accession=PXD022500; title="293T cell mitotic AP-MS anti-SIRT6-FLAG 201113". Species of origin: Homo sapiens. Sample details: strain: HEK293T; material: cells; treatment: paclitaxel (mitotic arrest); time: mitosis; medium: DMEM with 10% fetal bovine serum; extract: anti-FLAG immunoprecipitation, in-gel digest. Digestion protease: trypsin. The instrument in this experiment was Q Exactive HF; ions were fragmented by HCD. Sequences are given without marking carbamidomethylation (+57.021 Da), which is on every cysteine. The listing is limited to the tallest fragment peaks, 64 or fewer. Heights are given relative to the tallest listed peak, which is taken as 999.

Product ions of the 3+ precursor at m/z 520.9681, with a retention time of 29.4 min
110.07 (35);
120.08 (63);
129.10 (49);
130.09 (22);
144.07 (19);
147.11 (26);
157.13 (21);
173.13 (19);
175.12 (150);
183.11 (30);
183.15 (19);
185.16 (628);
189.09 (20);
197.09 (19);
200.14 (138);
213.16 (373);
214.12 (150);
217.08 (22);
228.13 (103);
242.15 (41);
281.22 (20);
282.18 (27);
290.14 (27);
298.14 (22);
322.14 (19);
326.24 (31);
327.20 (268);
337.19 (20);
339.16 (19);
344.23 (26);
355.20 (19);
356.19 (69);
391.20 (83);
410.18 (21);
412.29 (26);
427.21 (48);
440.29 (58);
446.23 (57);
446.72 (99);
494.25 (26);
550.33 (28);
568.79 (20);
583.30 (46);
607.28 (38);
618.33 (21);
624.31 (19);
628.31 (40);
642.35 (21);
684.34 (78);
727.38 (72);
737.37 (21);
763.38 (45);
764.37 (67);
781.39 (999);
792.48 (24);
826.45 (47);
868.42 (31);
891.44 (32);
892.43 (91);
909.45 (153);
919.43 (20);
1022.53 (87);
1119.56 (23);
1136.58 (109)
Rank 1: LVIVNLQPTK(+27.99)HDR - probable
Calculated monoisotopic mass: 1559.8784 Da; Source protein: NAD-dependent protein deacylase sirtuin-6 (SIRT6, Q8N6T7); Species: Homo sapiens
Fragment ions: immonium H (110.07); y1 (175.12); a2 (185.16); int(NL-CO) (200.14); b2 (213.16); int(VN) (214.12); int(NL) (228.13); int(LQ) (242.15); y2 (290.14); b3 (326.24); int(IVN) (327.20); int(PTK(+27.99)-H2O) (337.19); int(PTK(+27.99)) (355.20); int(NLQ) (356.19); y6++ (391.20); y3-NH3 (410.18); y3 (427.21); int(IVNL) (440.29); y7-H2O++ (446.23); y7-NH3++ (446.72); y9++ (568.79); y4 (583.30); int(PTK(+27.99)HD) (607.28); y10++ (618.33); y5 (684.34); y6-H2O (763.38); y6-NH3 (764.37); y6 (781.39); y7-H2O (891.44); y7-NH3 (892.43); y7 (909.45); y8 (1022.53); y9-NH3 (1119.56); y9 (1136.58)